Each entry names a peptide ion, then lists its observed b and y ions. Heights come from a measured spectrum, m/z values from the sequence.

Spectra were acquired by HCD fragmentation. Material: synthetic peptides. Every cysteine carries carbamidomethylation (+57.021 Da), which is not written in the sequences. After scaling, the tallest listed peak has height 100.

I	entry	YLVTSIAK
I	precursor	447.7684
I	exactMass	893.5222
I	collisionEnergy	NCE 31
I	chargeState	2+
Product m/z  Intensity  annotation
147.113  7  y1
218.150  23  y2
277.155  31  b2
331.234  7  y3
418.266  14  y4
519.314  50  y5
618.382  100  y6
731.466  29  y7
//

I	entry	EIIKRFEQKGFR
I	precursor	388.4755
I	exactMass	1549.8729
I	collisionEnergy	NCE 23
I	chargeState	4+
Product m/z  Intensity  annotation
318.185  10  y5(2+)
379.209  60  y3
399.228  40  y9(3+)
436.923  100  y10(3+)
474.617  10  y11(3+)
//

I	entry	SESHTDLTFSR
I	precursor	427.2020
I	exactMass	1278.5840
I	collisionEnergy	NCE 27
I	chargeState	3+
Product m/z  Intensity  annotation
175.119  10  y1
205.113  8  y3(2+)
217.082  20  b2
255.637  8  y4(2+)
262.151  33  y2
329.127  11  b6(2+)
385.669  1  b7(2+)
409.219  100  y3
436.193  4  b8(2+)
441.173  18  b4
488.746  11  y8(2+)
510.267  69  y4
532.262  35  y9(2+)
542.221  3  b5
596.783  9  y10(2+)
623.351  13  y5
657.247  41  b6
738.378  12  y6
770.332  21  b7
839.426  25  y7
871.379  3  b8
//

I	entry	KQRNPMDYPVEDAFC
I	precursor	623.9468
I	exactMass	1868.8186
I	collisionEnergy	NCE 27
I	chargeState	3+
Product m/z  Intensity  annotation
179.048  100  y1
326.117  31  y2
397.154  1  y3
435.716  1  b7(2+)
517.248  6  b8(2+)
565.774  3  b9(2+)
615.308  14  b10(2+)
679.830  7  b11(2+)
737.343  28  b12(2+)
772.862  60  b13(2+)
846.396  43  b14(2+)
870.425  5  b7
1033.488  5  b8
//

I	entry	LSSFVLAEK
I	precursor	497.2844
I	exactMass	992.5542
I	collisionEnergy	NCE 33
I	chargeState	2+
Product m/z  Intensity  annotation
147.113  50  y1
201.123  40  b2
276.155  24  y2
347.193  63  y3
460.277  72  y4
534.292  4  b5
559.345  54  y5
706.413  32  y6
793.445  93  y7
880.477  100  y8
//

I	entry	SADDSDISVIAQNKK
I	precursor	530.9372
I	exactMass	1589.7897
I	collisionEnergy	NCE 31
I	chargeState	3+
Product m/z  Intensity  annotation
147.113  13  y1
159.076  72  b2
274.103  17  b3
275.208  8  y2
294.677  2  y5(2+)
351.219  7  y6(2+)
389.130  4  b4
389.251  10  y3
400.753  2  y7(2+)
444.269  6  y8(2+)
476.162  1  b5
500.811  36  y9(2+)
517.309  14  y4
558.325  30  y10(2+)
588.346  54  y5
591.189  5  b6
601.841  32  y11(2+)
659.354  72  y12(2+)
701.430  59  y6
716.868  100  y13(2+)
752.386  16  y14(2+)
791.305  1  b8
800.499  25  y7
887.531  72  y8
1000.615  12  y9
1115.642  5  y10
1202.674  3  y11
//

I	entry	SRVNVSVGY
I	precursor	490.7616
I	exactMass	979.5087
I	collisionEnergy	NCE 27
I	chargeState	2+
Product m/z  Intensity  annotation
182.081  63  y1
239.103  85  y2
322.180  7  b6(2+)
338.171  7  y3
371.714  1  b7(2+)
400.225  2  b8(2+)
425.203  3  y4
457.252  4  b4
556.320  18  b5
643.352  42  b6
742.421  100  b7
799.442  62  b8
//

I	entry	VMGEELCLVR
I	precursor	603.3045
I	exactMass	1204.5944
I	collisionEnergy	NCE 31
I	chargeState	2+
Product m/z  Intensity  annotation
175.119  7  y1
231.116  13  b2
274.187  4  y2
288.138  4  b3
387.271  3  y3
417.180  1  b4
547.302  12  y4
553.770  5  y9(2+)
660.386  14  y5
789.429  19  y6
918.471  7  y7
975.493  100  y8
1106.533  15  y9
//

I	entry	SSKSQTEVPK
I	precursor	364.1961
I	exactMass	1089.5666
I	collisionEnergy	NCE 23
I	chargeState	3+
Product m/z  Intensity  annotation
147.113  30  y1
175.071  14  b2
244.166  100  y2
310.156  10  b6(2+)
343.234  35  y3
458.759  42  y8(2+)
472.277  34  y4
502.275  90  y9(2+)
518.257  11  b5
573.324  28  y5
619.305  9  b6
788.415  18  y7
//

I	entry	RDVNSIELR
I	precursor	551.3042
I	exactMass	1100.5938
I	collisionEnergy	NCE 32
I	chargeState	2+
Product m/z  Intensity  annotation
175.119  62  y1
272.135  14  b2
288.203  100  y2
685.363  18  b6
814.405  95  b7
830.473  28  y7
927.489  19  b8
945.500  23  y8
//

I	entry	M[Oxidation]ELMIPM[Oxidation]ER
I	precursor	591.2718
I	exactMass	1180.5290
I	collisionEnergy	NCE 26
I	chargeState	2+
Product m/z  Intensity  annotation
175.119  2  y1
277.085  35  b2
390.169  58  b3
521.210  32  b4
548.250  100  y4
634.294  14  b5
661.334  37  y5
792.374  53  y6
905.458  37  y7
1034.501  5  y8
//

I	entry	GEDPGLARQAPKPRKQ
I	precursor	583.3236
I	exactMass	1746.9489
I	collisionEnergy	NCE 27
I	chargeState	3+
Product m/z  Intensity  annotation
187.071  31  b2
302.098  15  b3
377.240  8  y6(2+)
528.325  15  y4
590.357  15  y10(2+)
675.410  15  y12(2+)
723.936  100  y13(2+)
753.473  15  y6
781.450  38  y14(2+)
//